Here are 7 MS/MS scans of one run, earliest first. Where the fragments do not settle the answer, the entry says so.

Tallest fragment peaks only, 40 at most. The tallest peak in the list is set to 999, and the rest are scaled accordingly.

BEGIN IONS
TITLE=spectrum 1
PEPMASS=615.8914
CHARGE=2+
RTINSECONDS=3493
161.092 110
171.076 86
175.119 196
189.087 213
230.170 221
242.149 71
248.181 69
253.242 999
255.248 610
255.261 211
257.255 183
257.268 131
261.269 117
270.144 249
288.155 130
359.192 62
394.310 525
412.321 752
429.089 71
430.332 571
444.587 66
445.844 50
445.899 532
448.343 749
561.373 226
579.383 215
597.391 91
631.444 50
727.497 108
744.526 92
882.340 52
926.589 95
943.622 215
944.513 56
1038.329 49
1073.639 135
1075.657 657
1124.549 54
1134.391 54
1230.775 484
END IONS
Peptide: STVAQLVK(+229.16)R
Certainty: 0.99
Next best: nothing close
Bond coverage: 6 of 8
Stretches of unproven order: S1-T2, V7-K8
Matched peaks: 161.092: a(2), 171.076: b(2)-H2O, 175.119: y(1), 189.087: b(2), 230.170: intact tag, 270.144: b(3)-H2O, 288.155: b(3), 359.192: b(4), 631.444: y(3), 727.497: y(4)-NH3, 744.526: y(4), 926.589: y(6)-NH3, 943.622: y(6), 1230.775: p

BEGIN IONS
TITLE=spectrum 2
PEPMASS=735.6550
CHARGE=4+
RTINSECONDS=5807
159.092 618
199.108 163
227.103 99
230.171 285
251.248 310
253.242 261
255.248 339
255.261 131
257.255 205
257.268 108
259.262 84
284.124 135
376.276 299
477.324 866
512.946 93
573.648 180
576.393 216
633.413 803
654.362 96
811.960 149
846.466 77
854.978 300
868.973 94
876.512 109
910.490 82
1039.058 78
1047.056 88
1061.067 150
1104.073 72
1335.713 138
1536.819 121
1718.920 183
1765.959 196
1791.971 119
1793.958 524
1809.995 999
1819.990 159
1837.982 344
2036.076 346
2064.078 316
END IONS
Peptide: (+229.16)-IRPASGRPQC(+57.02)PSLSTPEGWGVTK(+229.16)
Certainty: 0.90
Next best: nothing close
Bond coverage: 9 of 22
Stretches of unproven order: I1-S12, L13-S14, P16-E17
Matched peaks: 159.092: imm. W, 199.108: internal TP, 227.103: internal PE, 230.171: intact tag, 284.124: internal PEG, 376.276: y(1), 477.324: y(2), 512.946: b(12)(3+), 576.393: y(3), 633.413: y(4), 868.973: b(14)(2+), 876.512: y(6), 910.490: b(15)-H2O(2+), 1061.067: b(18)(2+), 1335.713: b(10)-NH3, 1536.819: b(12), 1718.920: b(14)-H2O, 1809.995: a(15), 1819.990: b(15)-H2O, 1837.982: b(15), 2036.076: a(17), 2064.078: b(17)

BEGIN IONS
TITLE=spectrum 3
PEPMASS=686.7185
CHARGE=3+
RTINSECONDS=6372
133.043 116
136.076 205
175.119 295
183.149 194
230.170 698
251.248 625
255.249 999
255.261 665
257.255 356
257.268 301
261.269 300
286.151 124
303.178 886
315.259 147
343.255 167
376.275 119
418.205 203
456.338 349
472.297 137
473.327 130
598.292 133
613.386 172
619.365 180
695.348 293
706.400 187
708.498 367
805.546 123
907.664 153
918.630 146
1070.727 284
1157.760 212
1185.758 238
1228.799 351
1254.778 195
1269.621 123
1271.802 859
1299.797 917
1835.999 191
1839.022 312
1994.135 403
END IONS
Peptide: (+229.16)-ILIRPIYSNPPM(+15.99)N(+0.98)GAR
Certainty: 0.40
Next best: nothing close
Matched peaks: 136.076: imm. Y, 175.119: y(1), 230.170: intact tag, 286.151: y(3)-NH3, 303.178: y(3), 315.259: a(1), 343.255: b(1), 418.205: y(4), 456.338: b(2), 598.292: y(6)-CH4SO, 695.348: y(7)-CH4SO, 708.498: b(4)-NH3, 805.546: b(5)-NH3, 918.630: b(6)-NH3, 1157.760: a(8), 1185.758: b(8), 1269.621: y(12)-CH4SO, 1271.802: a(9), 1299.797: b(9)

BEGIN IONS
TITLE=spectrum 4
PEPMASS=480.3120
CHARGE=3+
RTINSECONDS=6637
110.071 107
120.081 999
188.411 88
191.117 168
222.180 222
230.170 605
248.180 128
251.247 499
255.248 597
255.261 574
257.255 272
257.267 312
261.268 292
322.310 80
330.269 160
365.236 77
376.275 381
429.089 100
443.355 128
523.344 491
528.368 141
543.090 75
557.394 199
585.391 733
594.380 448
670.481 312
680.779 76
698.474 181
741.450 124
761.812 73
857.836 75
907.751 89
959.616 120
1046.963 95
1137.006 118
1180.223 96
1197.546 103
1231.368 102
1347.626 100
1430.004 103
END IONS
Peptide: K(+229.16)IGGIFAFK(+229.16)
Certainty: 0.85
Next best: (+229.16)-KIGGIFAFK(+229.16), 0.10
Too few site-determining ions to place the modification firmly.
Bond coverage: 6 of 8
Stretches of unproven order: K1-G3
Matched peaks, taking the likeliest candidate: 120.081: imm. F, 230.170: intact tag, 330.269: a(1), 376.275: y(1), 443.355: a(2), 523.344: y(2), 528.368: b(3), 557.394: a(4), 585.391: b(4), 594.380: y(3), 670.481: a(5), 698.474: b(5), 741.450: y(4)

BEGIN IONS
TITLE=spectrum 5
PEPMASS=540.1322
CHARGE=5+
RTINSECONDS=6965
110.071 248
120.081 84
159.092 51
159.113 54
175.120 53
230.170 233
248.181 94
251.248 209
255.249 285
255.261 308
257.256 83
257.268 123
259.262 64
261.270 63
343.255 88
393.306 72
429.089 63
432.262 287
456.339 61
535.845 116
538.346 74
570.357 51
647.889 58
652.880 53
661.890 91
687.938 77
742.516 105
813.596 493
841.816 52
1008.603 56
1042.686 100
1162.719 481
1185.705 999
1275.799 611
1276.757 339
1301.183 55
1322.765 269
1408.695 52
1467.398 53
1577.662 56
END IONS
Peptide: (+229.16)-IIK(+229.16)PC(+57.02)N(+0.98)HVLSVSFPIK(+229.16)R
Certainty: 0.90
Next best: nothing close
Bond coverage: 11 of 16
Stretches of unproven order: P4-C5, V11-F13, P14-K16
Matched peaks: 110.071: imm. H, 120.081: imm. F, 175.120: y(1), 230.170: intact tag, 343.255: b(1), 456.339: b(2), 535.845: b(5)(2+), 538.346: y(7)(2+), 652.880: b(7)-H2O(2+), 661.890: b(7)(2+), 687.938: y(10)(2+), 742.516: y(4), 813.596: b(3), 1162.719: y(8), 1185.705: b(6), 1275.799: y(9), 1322.765: b(7)

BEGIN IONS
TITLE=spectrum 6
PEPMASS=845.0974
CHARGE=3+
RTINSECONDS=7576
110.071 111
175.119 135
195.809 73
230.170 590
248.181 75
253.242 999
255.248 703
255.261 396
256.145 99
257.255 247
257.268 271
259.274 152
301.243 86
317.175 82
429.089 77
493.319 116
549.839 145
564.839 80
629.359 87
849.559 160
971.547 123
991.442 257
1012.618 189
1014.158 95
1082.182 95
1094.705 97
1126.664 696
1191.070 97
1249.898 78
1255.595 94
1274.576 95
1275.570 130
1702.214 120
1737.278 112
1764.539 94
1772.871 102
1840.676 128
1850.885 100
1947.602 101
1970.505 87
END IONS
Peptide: (+229.16)-VK(+229.16)YYNMPWGAGVSMC(+57.02)PGR via the M+2 peak
Certainty: 0.80
Next best: nothing close
Matched peaks: 175.119: y(1), 230.170: intact tag, 301.243: a(1), 629.359: b(6)(2+), 849.559: b(3), 991.442: y(10), 1012.618: b(4), 1126.664: b(5), 1274.576: y(12), 1275.570: y(12) isotope

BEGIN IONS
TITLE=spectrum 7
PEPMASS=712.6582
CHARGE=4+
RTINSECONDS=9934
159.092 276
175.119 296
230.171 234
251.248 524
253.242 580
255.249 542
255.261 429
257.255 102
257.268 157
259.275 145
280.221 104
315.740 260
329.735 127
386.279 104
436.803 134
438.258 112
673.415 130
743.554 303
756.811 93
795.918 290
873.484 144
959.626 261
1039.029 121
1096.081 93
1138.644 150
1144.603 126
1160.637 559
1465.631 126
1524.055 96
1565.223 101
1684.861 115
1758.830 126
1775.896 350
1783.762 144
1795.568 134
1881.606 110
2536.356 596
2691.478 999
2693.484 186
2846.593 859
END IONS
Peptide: (+229.16)-K(+229.16)AITSLWSNIDVGEIGPQALVR with a sodium ion in place of a proton (+21.982 Da) (unlocalised)
Certainty: 0.40
Next best: nothing close
Matched peaks: 159.092: imm. W, 175.119: y(1), 230.171: intact tag, 329.735: b(2)(2+), 386.279: b(3)(2+), 436.803: b(4)(2+), 673.415: b(8)(2+), 743.554: a(3), 959.626: b(5), 1039.029: y(19)(2+), 1160.637: y(11), 1775.896: y(16)

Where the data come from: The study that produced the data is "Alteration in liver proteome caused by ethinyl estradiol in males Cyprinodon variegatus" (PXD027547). Taxonomy: Cyprinodon variegatus. Proteins were subjected to digestion with trypsin. The instrument was LTQ Orbitrap Elite.